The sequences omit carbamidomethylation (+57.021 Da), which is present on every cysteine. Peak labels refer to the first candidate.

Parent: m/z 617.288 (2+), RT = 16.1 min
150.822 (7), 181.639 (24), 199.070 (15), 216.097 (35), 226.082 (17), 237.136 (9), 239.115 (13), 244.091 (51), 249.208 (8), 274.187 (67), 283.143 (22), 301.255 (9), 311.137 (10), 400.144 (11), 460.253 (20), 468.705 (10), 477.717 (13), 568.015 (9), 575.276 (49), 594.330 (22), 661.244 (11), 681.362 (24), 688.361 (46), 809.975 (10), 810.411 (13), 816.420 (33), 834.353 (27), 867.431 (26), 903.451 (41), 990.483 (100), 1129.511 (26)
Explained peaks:
  216.097 a(2)
  226.082 b(2)-H2O
  244.091 b(2)
  274.187 y(2)
  400.144 b(4)-H2O
  460.253 y(4)
  575.276 y(5)
  688.361 y(6)
  816.420 y(7)
  903.451 y(8)
  990.483 y(9)
Proposed peptide: NESSQLDADVR
Certainty: firm
Mods: none | Formula: C48H80N16O22 | Share of listed intensity explained: 60% | Bond coverage: 7 of 10 | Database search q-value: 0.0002 | Protein: V-type proton ATPase subunit C (VMA5, P31412) | Protein positions: 136-146 | Species: Saccharomyces cerevisiae | Neutral mass: 1232.561 Da | Order not shown by the fragments: N1-E2, A8-D9, V10-R11

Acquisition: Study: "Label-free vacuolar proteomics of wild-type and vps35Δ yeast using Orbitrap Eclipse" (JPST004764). The origin of the sample is Saccharomyces cerevisiae. Vacuole isolation from stationary-phase cells; digestion with the Preomics iST kit; label-free DDA on an Orbitrap Eclipse with FAIMS (-45/-65 V); Proteome Discoverer search against UniProt yeast, 1% FDR. Sample details: strain: BY4741; material: isolated vacuoles; genotype: wild type; time: stationary phase. Digestion of the proteins employed trypsin. Spectra were acquired by HCD fragmentation; the instrument was Orbitrap Eclipse.